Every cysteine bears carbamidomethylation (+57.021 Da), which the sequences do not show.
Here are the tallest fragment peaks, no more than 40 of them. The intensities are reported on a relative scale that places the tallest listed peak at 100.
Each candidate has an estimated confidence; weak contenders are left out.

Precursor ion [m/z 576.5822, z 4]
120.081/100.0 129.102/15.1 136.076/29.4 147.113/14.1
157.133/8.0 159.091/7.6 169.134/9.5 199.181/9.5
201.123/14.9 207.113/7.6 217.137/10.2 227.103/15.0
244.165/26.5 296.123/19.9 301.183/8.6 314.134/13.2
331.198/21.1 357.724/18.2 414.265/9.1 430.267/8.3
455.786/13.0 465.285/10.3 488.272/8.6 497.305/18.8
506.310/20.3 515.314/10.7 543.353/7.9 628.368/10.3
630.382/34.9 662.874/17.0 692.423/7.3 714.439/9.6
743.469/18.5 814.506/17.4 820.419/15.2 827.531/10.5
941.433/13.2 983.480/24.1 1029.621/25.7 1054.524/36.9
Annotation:
* 147.113 = y1 +K
* 244.165 = y2 +P
* 331.198 = y3 +S
* 430.267 = y4 +V
* 543.353 = y5 +L
* 630.382 = y6 +S
* 743.469 = y7 +I
* 814.506 = y8 +A
* 488.272 = b4
* 301.183 = b5++ +I
* 201.123 = b5+++
* 714.439 = b6 +L
* 357.724 = b6++
* 827.531 = b7 +I
* 414.265 = b7++
* 1029.621 = b9 +TT
* 515.314 = b9++
* 628.368 = b11++ +PE
* 129.102 = y1-H2O
* 455.786 = b8-H2O++
* 506.310 = b9-H2O++
* 662.874 = b12-H2O++
* 227.103 = PE internal
* 296.123 = PES-H2O internal
* 314.134 = PES internal
* 120.081 = imm(F)
Assignment: RPPHILITTPESFAISLVSPK
Assignment confidence: secure
Close rivals: nothing close
PTMs: none; Monoisotopic mass: 2302.3049 Da; Backbone bonds with an ion: 14 of 20; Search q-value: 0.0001; Precursor neutral mass: 2302.300 Da

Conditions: Protease for the digest: trypsin. Instrument = Orbitrap Exploris 480; fragmentation = HCD.